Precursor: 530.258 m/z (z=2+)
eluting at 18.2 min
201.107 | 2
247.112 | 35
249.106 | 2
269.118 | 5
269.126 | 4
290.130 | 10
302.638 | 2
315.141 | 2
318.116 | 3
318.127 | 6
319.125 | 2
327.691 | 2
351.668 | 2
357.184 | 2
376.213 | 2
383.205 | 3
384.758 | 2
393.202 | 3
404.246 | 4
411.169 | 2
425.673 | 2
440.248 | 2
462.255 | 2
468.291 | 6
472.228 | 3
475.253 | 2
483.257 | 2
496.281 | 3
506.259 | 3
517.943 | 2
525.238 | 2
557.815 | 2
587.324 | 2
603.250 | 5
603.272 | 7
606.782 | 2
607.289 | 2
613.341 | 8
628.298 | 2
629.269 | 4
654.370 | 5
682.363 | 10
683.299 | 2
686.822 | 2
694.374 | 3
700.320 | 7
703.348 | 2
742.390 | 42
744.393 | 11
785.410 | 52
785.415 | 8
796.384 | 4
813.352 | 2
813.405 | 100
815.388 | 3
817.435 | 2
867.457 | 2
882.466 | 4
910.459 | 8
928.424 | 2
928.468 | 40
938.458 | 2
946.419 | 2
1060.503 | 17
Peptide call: MWERPIPM (0.99)
Modified residues: none | Molecular formula: C48H74N12O11S2 | Monoisotopic mass: 1058.5041 Da | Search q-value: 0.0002 | Protein match: Type II and III secretion system protein (Amuc_1098, B2UR39) | Organism: Akkermansia muciniphila | Neutral mass: 1058.501 Da | Cleavage: one end was not made by the enzyme
Peak labels:
y_2	247.112
a_2	290.130
b_2	318.127
int ERP	383.205
int WER	472.228
b_4	603.272
y_5	613.341
b_5-NH3	683.299
b_5	700.320
y_6	742.390
a_6	785.410
b_6-NH3	796.384
b_6	813.405
a_7	882.466
b_7	910.459
y_7	928.468

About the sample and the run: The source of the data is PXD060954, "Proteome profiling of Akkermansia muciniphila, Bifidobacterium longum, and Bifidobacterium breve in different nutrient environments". Sample origin: Akkermansia muciniphila ATCC BAA-835. Sample conditions: strain: ATCC BAA-835; treatment: monoculture; medium: BHI base medium; material: cell pellet; time: 24 h. The enzyme used for digestion was trypsin. Instrument of acquisition: timsTOF Pro.